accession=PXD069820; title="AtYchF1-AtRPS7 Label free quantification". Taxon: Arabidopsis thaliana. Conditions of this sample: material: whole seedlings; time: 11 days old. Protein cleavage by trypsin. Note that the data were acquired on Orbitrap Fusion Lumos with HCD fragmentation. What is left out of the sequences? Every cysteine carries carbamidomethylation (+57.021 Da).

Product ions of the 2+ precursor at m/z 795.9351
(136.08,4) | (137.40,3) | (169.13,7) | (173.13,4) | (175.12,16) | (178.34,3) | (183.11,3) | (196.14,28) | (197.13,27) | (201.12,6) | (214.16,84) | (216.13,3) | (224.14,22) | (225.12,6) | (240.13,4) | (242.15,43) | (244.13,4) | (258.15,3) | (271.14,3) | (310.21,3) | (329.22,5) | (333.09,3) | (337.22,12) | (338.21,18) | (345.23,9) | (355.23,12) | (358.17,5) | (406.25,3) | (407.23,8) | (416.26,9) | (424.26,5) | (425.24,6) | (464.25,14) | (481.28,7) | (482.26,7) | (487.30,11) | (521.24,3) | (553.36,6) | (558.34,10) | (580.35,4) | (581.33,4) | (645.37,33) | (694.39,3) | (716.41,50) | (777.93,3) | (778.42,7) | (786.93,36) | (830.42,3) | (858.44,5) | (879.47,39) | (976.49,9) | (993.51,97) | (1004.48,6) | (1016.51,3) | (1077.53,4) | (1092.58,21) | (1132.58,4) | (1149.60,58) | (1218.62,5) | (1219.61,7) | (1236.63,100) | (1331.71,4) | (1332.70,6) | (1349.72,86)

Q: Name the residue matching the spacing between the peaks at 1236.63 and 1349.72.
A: Gap: 113.09 | Match: leucine or isoleucine (L/I) | Residue mass: 113.08

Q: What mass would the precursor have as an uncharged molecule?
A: Multiplying (m/z − 1.00728) by 2 gives a neutral mass of 1589.856 Da.

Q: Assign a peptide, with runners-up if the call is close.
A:
1. QILSGVNYASAAAGIR - 0.99

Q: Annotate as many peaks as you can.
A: y1 = 175.12, y3 = 345.23, y4 = 416.26, y5 = 487.30, y6 = 558.34, y7 = 645.37, y8 = 716.41, y9 = 879.47, y10 = 993.51, y11 = 1092.58, y12 = 1149.60, y13 = 1236.63, y14 = 1349.72, b2 = 242.15, b3 = 355.23, y10-NH3 = 976.49, y12-NH3 = 1132.58, y13-H2O = 1218.62, y13-NH3 = 1219.61, y14-H2O = 1331.71, y14-NH3 = 1332.70, b2-H2O = 224.14, b2-NH3 = 225.12, b3-H2O = 337.22, b3-NH3 = 338.21, b4-H2O = 424.26, b4-NH3 = 425.24, b5-H2O = 481.28, b5-NH3 = 482.26, b6-H2O = 580.35, b6-NH3 = 581.33, b7-H2O = 694.39, b8-NH3 = 858.44, b10-NH3 = 1016.51, a2 = 214.16, precursor-H2O²⁺ = 786.93, LS-CO internal = 173.13, LS-H2O internal = 183.11, LS internal = 201.12, LSG-H2O internal = 240.13, SGV internal = 244.13, LSG internal = 258.15, GVN internal = 271.14, SGVN internal = 358.17, Imm-Y = 136.08

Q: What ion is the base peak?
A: m/z: 1236.63 | Ion: y13 | Description: the last 13 residues (SGVNYASAAAGIR), charge 1+